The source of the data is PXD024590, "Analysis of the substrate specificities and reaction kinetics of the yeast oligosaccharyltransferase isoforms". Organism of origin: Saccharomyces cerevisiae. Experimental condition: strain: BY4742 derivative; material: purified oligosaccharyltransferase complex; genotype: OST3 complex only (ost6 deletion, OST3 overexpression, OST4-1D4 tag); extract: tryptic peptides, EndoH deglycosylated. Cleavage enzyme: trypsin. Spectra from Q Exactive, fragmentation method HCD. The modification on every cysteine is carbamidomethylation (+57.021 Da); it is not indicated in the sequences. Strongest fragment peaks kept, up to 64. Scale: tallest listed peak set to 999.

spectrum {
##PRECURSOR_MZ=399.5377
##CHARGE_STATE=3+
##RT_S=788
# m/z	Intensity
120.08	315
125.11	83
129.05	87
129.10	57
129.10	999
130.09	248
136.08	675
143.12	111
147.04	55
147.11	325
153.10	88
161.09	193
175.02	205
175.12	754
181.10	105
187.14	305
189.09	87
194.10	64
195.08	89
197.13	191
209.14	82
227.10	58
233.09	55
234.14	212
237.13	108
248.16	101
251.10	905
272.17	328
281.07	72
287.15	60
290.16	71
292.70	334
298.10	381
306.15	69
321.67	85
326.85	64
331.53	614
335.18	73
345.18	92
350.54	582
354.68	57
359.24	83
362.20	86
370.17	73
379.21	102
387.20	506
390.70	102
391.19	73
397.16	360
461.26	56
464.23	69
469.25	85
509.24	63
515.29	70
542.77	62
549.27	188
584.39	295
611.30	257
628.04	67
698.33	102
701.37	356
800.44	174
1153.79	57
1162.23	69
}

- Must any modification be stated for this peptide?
  The answer is no.

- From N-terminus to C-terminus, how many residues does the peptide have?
  9 amino acid residues.

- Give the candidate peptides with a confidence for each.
  VCHVWKPDR (99%)

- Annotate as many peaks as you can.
  175.12 = y1, 194.10 = y3(2+), 370.17 = y3-17, 387.20 = y3, 397.16 = b3, 469.25 = y7(2+), 515.29 = y4, 549.27 = y8(2+), 701.37 = y5, 800.44 = y6